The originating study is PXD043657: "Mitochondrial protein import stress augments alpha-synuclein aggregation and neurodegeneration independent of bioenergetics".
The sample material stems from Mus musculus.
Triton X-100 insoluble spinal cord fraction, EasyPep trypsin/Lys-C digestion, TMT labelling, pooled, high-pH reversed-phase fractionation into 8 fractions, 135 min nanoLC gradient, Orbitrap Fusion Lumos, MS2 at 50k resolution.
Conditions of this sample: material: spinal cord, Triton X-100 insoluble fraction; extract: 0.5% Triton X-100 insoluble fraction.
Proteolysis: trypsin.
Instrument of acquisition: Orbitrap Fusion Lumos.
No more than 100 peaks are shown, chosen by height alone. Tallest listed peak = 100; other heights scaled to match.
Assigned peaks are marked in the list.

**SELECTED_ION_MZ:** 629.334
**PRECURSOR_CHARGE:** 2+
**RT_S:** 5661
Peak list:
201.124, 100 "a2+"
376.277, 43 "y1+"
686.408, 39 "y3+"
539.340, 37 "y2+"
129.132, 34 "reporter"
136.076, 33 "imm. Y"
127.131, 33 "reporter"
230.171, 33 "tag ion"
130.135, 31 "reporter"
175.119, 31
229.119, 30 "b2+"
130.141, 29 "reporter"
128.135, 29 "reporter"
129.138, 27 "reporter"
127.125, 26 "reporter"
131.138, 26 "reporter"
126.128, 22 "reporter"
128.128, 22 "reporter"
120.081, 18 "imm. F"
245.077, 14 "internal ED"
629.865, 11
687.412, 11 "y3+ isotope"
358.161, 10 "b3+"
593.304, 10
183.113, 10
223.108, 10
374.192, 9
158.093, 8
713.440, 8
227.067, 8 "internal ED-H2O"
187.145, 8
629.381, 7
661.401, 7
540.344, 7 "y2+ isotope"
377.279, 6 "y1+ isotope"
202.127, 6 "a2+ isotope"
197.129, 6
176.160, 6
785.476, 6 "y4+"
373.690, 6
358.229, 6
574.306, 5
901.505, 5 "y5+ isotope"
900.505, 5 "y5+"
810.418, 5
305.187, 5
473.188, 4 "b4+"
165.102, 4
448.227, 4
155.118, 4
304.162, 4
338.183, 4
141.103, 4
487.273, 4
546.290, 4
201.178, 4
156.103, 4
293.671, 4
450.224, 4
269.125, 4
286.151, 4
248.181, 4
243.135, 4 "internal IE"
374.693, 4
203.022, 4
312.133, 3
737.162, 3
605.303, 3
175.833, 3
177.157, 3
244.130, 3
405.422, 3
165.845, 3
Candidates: {"DIEDVFYK[+229.1629]": "secure, 99%"}
Modifications: a TMT 6/10/11-plex tag on K8
Chemical formula: C56[13C]4H89N10[15N]O18
Calculated monoisotopic mass: 1256.6492 Da
Intensity explained: 74%
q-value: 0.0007
Protein match: Serine/arginine-rich splicing factor 1 (Srsf1, Q6PDM2)